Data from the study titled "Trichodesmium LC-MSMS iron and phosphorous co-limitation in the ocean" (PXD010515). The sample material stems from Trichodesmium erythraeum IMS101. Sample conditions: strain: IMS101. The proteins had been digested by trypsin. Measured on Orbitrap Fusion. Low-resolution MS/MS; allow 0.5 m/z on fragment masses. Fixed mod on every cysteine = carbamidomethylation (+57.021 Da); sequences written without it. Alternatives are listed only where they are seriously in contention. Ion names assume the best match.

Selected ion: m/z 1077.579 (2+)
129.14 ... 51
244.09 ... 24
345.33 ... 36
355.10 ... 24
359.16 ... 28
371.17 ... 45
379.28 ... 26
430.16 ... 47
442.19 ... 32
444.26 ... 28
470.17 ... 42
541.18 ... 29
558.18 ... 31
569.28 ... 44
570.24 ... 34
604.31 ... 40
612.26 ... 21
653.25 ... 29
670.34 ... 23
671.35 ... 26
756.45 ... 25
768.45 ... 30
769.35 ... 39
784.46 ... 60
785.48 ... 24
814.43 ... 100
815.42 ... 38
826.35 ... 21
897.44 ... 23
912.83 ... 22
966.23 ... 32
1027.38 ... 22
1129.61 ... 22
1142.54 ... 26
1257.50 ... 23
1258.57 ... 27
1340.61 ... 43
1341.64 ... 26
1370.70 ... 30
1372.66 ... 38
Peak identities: 129.14 -> y1-H2O; 345.33 -> y3; 444.26 -> y4; 604.31 -> y5; 653.25 -> b6-H2O; 671.35 -> b6; 756.45 -> a7; 784.46 -> b7; 785.48 -> b7 iso1; 814.43 -> y7; 815.42 -> y7 iso1; 897.44 -> b8; 1257.50 -> y11; 1340.61 -> b12; 1341.64 -> b12 iso1; 1370.70 -> y12
Peptide: LKDQGEILEDAQPICVVVK (confidence 90%)
Modifications: only the fixed ones | Chemical formula: C94H160N24O31S | Taxon: Trichodesmium erythraeum | Neutral mass: 2153.143 Da | Order taken from the database: L1-E6, E9-Q12, P13-I14, V17-K19